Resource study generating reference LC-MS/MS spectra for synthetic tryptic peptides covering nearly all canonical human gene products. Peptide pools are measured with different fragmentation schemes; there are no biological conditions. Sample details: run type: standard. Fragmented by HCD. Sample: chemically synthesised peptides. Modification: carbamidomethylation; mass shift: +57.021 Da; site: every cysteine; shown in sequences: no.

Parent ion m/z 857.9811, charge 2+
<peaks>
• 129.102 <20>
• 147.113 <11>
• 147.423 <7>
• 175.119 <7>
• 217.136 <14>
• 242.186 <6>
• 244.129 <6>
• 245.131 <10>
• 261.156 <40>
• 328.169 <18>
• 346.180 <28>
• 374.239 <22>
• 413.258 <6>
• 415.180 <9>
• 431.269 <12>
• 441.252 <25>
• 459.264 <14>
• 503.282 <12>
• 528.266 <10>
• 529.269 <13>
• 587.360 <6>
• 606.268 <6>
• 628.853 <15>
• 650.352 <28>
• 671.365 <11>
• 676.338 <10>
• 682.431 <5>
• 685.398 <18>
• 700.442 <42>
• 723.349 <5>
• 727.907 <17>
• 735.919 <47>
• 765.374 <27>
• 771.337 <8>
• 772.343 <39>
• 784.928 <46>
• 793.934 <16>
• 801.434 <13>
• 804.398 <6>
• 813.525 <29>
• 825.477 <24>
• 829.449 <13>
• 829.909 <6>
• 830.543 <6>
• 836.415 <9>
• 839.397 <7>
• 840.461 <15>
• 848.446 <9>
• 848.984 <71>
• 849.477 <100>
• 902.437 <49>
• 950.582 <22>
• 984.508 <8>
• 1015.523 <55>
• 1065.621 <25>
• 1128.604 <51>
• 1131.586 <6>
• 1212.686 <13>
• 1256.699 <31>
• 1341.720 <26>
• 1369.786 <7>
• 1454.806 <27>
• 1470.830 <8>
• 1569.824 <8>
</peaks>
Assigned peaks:
y1 147.11
y2 261.16
y3 374.24
y4 503.28
y5 650.35
y6 765.37
y7 902.44
y8 1015.52
y9 1128.60
y10 1256.70
y10++ 628.85
y11 1369.79
y11++ 685.40
y12 1470.83
y12++ 735.92
y13++ 801.43
b2 245.13
b3 346.18
b4 459.26
b5 587.36
b6 700.44
b7 813.53
b8 950.58
b9 1065.62
b10 1212.69
b11 1341.72
b11++ 671.37
b12 1454.81
b12++ 727.91
b13++ 784.93
y1-H2O 129.10
y2-NH3 244.13
b3-H2O 328.17
b4-H2O 441.25
b6-H2O 682.43
a2 217.14
a4 431.27
internal IK 242.19
Best hit: LMTIKILHDFELNK
P(correct): 99%
Close rivals: -
PTMs: none
Chemical formula: C79H131N19O21S
Share of listed intensity explained: 67%
Cleavages seen: 13 of 13
Measured neutral mass: 1713.948 Da
Residues the ladder does not order: none